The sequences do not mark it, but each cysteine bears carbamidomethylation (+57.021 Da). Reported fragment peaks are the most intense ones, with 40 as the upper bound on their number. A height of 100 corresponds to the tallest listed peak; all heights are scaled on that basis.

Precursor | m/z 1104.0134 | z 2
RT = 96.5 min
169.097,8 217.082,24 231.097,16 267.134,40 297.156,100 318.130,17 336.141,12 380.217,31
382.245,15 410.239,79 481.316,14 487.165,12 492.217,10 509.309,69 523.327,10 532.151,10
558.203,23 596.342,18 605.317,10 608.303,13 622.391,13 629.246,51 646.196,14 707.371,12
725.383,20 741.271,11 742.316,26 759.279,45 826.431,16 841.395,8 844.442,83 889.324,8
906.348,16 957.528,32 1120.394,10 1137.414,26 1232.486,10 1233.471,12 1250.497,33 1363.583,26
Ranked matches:
  DDDGENIFCAIIPAQIVSET (highly likely, 90%)
Chemical formula: C94H147N23O36S
Explained intensity: 66%
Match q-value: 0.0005
Protein: MD-2-related lipid-recognition domain-containing protein (PSYICH_LOCUS7343, A0A9P0CQ94)
Protein positions: 137-156
Neutral mass: 2206.012 Da
Specificity: one end was not made by the enzyme
Residues whose order the peaks leave open: D1-E5, C9-A10, P13-V17, S18-T20
Peak annotations: 336.141 -> y3, 844.442 -> y8, 957.528 -> y9, 532.151 -> b5, 646.196 -> b6, 759.279 -> b7, 906.348 -> b8, 1137.414 -> b10, 1250.497 -> b11, 1363.583 -> b12, 231.097 -> y2-H2O, 318.130 -> y3-H2O, 826.431 -> y8-H2O, 741.271 -> b7-H2O, 889.324 -> b8-NH3, 1120.394 -> b10-NH3, 1232.486 -> b11-H2O, 1233.471 -> b11-NH3, 297.156 -> int. PAQ, 410.239 -> int. IPAQ, 509.309 -> int. PAQIV, 596.342 -> int. PAQIVS

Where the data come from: Sample from Psylliodes chrysocephalus. Conditions of this sample: material: whole body, adult females (pool of 4). Digested with trypsin. Instrument used: Q Exactive. Fragmentation used: HCD.